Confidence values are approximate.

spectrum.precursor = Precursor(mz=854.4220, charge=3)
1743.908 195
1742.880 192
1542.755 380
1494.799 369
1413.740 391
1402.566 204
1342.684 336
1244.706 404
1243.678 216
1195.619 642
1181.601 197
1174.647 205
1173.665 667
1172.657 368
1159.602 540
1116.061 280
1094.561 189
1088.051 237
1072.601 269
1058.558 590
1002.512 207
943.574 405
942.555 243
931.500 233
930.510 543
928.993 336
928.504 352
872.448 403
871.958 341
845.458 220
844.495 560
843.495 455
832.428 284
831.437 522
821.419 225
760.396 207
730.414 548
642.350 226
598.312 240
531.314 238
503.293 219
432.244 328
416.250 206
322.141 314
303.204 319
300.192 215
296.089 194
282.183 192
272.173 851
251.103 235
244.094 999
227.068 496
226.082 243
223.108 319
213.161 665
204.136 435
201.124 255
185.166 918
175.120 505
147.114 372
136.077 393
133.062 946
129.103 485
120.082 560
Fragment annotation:
* 120.08 = imm. F
* 175.12 = y1
* 226.08 = b2-H2O
* 227.07 = b2-NH3
* 244.09 = b2
* 503.29 = y4
* 598.31 = y10++
* 760.40 = y6
* 821.42 = y14++
* 831.44 = y7
* 871.96 = y15++
* 928.50 = y16++
* 930.51 = y8
* 1058.56 = y9
* 1116.06 = y21++
* 1159.60 = y22++
* 1195.62 = y10
* 1342.68 = y11
* 1413.74 = y12
* 1542.76 = y13
* 1742.88 = y15
Plausible peptides:
1. DQSGGGGFITVEAFHQVAQETNIR - 99%
Molecular formula: C110H169N33O38; Monoisotopic mass: 2560.2306 Da; Precursor error: +5.3 ppm; Explained intensity: 36%; Observed mass: 2560.244 Da; Order not fixed by the main ion series: D1-Q2, G4-F8, Q19-E20, T21-I23

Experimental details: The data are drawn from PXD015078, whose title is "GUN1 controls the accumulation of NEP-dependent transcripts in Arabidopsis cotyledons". Biological source: Arabidopsis thaliana. The sample was digested using trypsin. The peptides were measured on Q Exactive.